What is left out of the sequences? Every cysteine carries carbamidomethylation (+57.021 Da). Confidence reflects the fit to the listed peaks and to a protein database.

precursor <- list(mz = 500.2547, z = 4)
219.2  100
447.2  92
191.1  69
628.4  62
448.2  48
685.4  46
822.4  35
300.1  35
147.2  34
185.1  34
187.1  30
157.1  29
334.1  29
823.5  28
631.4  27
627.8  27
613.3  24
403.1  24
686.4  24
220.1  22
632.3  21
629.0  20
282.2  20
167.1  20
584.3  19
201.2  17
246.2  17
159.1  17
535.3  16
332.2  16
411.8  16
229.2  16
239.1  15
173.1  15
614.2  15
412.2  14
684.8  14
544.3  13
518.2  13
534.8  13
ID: FALDPSLGEFVHTHSNVK - 99%
PTMs: none; Precursor mass error: -5.5 ppm; Share of listed intensity explained: 55%; Bonds covered: 11 of 17; Source protein: Fructose-1,6-bisphosphatase, cytosolic (AB1Y20_002302, A0AB34JBB3); Location: 188-205; Protein's organism: Prymnesium parvum
Explained peaks: 147.2 is y1, 191.1 is a2, 201.2 is b2-18, 219.2 is b2, 229.2 is y2-17, 246.2 is y2, 332.2 is b3, 411.8 is y7^2+, 447.2 is y4 or b4, 518.2 is y14^3+ or b14^3+, 534.8 is y9^2+, 544.3 is b5, 584.3 is y5, 613.3 is b6-18, 627.8 is y11^2+, 631.4 is b6, 684.8 is y12^2+, 685.4 is y6, 686.4 is y6 M+1, 822.4 is y7

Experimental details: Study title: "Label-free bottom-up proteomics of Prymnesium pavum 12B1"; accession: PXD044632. The biological material was derived from Prymnesium parvum. Sample details: strain: 12B1; material: lyophilized cell pellet; extract: tryptic peptides (urea/SDS lysate). Proteins were subjected to digestion with trypsin. Instrument: Orbitrap Fusion (fragmentation by HCD). Expect fragment mass errors of up to 0.5 m/z.